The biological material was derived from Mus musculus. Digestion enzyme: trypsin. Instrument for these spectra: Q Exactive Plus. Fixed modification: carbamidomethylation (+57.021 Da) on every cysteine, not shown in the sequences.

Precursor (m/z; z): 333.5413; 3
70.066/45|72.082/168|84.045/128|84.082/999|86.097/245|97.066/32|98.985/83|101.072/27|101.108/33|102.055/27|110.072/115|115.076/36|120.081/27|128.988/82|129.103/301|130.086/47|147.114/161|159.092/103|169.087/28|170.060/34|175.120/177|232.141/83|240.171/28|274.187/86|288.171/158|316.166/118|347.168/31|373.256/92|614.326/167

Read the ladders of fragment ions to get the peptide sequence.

Given a precursor m/z of 333.5413 and a charge of 3+, the neutral mass equals 997.602 Da.

y series, read from the C-terminus, beginning at water plus a proton (19.018):
y1 175.120: +156.102 = R
y2 232.141: +57.021 = G
y3 347.168: +115.027 = D
y? 614.326: +267.158 = a gap, not read here
Taking the last y ion from MH+ leaves 384.28 = a gap, not read here

These singly charged ions give only part of the sequence: (384.28 Da)(267.158 Da)DGR.

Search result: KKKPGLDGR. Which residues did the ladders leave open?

384.28: KKK, 384.285 by calculation
267.158: PGL, 267.158 by calculation
Total: 997.603 Da calculated, 997.602 Da from the precursor.

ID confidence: confident, 99%
What each peak is: 175.120: y1; 232.141: y2; 347.168: y3; 614.326: y6; 129.103: b2^2; 240.171: b2-NH3; 101.108: a1; 70.066: Imm-P; 84.082: Imm-K-NH3; 86.097: Imm-L/I